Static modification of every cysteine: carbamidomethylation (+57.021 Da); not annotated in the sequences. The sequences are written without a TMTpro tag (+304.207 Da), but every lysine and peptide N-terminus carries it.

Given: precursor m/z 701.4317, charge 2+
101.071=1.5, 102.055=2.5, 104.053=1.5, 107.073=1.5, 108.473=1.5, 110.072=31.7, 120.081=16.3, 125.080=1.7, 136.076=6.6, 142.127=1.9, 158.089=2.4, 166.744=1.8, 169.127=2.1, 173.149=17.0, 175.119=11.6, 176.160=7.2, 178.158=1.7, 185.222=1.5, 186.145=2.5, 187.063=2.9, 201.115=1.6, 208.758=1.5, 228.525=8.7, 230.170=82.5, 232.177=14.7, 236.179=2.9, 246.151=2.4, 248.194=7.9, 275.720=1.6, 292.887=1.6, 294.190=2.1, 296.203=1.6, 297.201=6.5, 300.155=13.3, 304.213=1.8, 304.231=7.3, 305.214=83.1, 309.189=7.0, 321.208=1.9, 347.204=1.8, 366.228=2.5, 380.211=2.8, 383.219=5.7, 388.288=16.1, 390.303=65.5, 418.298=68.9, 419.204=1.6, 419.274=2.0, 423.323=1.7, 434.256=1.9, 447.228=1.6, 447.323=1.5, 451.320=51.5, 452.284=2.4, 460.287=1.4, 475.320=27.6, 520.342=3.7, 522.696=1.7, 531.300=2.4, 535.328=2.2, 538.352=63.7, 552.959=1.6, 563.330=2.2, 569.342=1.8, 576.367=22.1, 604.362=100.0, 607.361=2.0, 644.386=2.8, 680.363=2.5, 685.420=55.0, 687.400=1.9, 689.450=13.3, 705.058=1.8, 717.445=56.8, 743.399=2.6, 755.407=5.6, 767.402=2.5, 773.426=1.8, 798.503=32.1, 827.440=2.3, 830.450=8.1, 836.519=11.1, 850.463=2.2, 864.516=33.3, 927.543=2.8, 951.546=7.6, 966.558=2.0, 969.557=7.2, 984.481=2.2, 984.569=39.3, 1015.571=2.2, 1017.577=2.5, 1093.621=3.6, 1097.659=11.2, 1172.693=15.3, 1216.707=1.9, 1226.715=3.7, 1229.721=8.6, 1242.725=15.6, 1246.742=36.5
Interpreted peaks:
451.320  y1
538.352  y2
685.420  y3
798.503  y4
927.543  y5
984.569  y6
418.298  b1
475.320  b2
604.362  b3
717.445  b4
864.516  b5
951.546  b6
520.342  y2-H2O
966.558  y6-H2O
390.303  a1
447.323  a2
576.367  a3
689.450  a4
836.519  a5
300.155  internal-GEL
102.055  immonium E
120.081  immonium F
305.214  intact tag
Top candidate: IGELFSK
Match confidence: 0.99
Alternatives: nothing close
Formula: C53[13C]14H110N10[15N]4O17; Intensity explained: 63%; Bonds covered: 6 of 6; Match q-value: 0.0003; Species: Homo sapiens

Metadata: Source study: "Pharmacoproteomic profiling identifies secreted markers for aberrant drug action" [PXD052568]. Sample: Homo sapiens. Experimental condition: strain: HepaRG. Digest: trypsin.